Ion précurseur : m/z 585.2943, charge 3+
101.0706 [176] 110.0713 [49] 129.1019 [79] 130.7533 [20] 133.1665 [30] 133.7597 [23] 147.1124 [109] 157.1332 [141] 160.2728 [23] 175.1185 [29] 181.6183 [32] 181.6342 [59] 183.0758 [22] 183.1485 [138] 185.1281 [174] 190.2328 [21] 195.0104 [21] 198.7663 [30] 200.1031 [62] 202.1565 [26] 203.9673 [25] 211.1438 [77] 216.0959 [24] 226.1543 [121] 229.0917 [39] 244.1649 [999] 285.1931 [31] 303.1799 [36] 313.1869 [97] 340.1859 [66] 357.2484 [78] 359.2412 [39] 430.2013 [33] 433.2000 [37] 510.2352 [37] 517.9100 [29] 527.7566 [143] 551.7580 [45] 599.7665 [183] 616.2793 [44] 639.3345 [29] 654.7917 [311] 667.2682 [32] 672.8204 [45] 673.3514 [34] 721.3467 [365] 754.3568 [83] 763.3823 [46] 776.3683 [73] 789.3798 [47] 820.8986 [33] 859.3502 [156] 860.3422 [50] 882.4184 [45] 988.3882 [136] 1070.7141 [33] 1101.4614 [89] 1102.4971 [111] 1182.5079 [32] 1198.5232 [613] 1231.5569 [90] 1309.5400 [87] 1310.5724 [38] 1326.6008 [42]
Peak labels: {"y1": 147.1124, "y2": 244.1649, "y10²⁺": 551.7580, "y11": 1231.5569, "y11²⁺": 616.2793, "y12²⁺": 672.8204, "y13²⁺": 721.3467, "y15²⁺": 820.8986, "b2": 185.1281, "b3": 313.1869, "y1-H2O": 129.1019, "y2-H2O": 226.1543, "y14-H2O²⁺": 776.3683, "a2": 157.1332, "a3": 285.1931, "PLE internal": 340.1859, "GRTD internal": 430.2013, "Imm-Q": 101.0706}
Plausible peptides:
#1 LAQPLEGNEEGRTDPK 99%
Modified residues: none
Formula: C73H120N22O28
Intensity explained: 45%
Bonds covered: 8 of 15
Stretches of unproven order: G7-D14

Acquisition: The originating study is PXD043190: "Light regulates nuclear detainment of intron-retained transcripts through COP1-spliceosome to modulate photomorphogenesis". Sample organism: Arabidopsis thaliana. Experimental condition: genotype: DCS3 overexpression (HA tag); treatment: immunoprecipitation bait DCS3 (HA tag). Proteolysis was carried out with trypsin. Which instrument and fragmentation? Orbitrap Fusion and HCD.